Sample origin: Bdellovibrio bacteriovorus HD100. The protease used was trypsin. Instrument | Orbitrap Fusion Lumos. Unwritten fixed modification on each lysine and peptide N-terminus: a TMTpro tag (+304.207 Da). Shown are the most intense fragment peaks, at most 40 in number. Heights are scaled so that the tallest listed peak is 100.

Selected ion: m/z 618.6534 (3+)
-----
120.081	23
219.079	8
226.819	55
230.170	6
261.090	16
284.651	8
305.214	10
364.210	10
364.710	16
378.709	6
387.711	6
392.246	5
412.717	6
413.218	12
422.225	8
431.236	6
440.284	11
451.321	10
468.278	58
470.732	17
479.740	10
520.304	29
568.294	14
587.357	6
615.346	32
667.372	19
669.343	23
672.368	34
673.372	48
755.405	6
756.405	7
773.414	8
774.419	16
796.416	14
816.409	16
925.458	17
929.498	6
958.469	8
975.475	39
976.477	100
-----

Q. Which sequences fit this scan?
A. SQFEELFTHQQR
Confidence: 99%
Runners-up: none found

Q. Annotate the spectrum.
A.
  520.304 b2
  669.343 y5
  120.081 immonium F
  667.372 b3
  925.458 b5
  816.409 y6
  568.294 y4
  796.416 b4
  305.214 whole tag
  284.651 y4(2+)
  431.236 y3
  929.498 y7
  392.246 b1

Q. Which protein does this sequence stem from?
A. Phosphoribosylformylglycinamidine synthase subunit PurL (purL, Q6MIZ0), residues 957 to 968.

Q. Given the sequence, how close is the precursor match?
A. The calculated m/z is 618.6537, so the error is -0.5 ppm.